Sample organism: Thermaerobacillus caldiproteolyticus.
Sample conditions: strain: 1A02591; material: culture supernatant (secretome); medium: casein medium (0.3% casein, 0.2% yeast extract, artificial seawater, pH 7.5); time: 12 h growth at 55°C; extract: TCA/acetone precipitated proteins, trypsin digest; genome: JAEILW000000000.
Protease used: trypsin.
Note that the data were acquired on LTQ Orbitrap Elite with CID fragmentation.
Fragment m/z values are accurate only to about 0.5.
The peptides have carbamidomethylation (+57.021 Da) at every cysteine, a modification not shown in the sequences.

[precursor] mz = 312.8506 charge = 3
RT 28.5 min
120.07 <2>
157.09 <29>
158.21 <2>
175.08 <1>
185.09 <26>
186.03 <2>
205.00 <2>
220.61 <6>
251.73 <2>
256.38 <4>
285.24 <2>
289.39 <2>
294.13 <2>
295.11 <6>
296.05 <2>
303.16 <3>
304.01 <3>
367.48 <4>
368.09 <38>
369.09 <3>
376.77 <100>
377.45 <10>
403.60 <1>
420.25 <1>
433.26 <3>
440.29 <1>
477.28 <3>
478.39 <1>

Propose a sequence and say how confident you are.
{"AIQLAHAGR": "secure, 99%"}

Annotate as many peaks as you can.
157.09: a2 or y1-H2O
185.09: b2
220.61: y4^2
256.38: y5^2
295.11: b3-H2O
303.16: y3
376.77: y7^2
433.26: y8^2

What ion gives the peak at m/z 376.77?
Identity of m/z 376.77: y7^2 - the last 7 residues (QLAHAGR), charge 2+.

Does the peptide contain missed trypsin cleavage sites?
None present.

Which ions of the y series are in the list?
y3, y4, y5, y7 and y8.